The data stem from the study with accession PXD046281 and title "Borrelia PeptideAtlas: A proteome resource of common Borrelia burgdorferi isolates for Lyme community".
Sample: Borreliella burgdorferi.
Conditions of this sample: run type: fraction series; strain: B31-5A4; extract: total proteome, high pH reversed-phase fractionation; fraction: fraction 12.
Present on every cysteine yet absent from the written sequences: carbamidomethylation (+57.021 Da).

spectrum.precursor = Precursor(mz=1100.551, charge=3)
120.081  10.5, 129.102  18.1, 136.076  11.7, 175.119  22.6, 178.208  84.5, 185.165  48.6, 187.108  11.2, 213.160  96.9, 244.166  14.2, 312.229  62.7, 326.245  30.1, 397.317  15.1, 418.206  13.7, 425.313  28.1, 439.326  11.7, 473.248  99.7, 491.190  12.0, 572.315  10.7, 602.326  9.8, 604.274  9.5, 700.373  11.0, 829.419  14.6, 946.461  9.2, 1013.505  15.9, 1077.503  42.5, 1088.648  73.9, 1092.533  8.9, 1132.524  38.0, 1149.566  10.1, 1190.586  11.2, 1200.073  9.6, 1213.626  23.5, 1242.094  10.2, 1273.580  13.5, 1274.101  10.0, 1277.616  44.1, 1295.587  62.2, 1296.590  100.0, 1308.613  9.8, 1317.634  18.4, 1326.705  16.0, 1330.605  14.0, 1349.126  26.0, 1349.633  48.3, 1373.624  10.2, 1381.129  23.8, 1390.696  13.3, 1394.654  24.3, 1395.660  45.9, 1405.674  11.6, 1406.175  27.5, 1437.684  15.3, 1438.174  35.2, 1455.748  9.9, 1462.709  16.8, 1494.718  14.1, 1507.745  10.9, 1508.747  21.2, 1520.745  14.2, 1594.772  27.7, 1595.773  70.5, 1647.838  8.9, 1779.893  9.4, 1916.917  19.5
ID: VLVLLTDM[Oxidation]TNFADAMKEISITM[Oxidation]EQVPSNR at M+1 (85%) or anything else (15%)
Monoisotopic mass: 3297.6295 Da; Explained intensity: 46%; Cleavages seen: 16 of 28
Explained peaks: 175.12 is y1 +R, 473.25 is y4 +PSN, 572.32 is y5 +V, 700.37 is y6 +Q, 829.42 is y7 +E, 1077.50 is y9 +TM[Oxidation], 1190.59 is y10 +I, 1277.62 is y11 +S, 1390.70 is y12 +I, 1647.84 is y14 +KE, 1330.61 is y23(2+), 1381.13 is y24(2+) +T, 213.16 is b2 +VL, 312.23 is b3 +V, 425.31 is b4 +L, 1779.89 is b16, 1013.51 is y9-CH4SO, 1213.63 is y11-CH4SO, 1326.71 is y12-CH4SO, 1455.75 is y13-CH4SO, 1349.13 is y24-CH4SO(2+), 946.46 is b17-NH3(2+), 185.17 is a2, 397.32 is a4, 326.25 is internal LVL, 439.33 is internal LVLL, 120.08 is immonium F, 1349.63 is y24-CH4SO(2+) 13C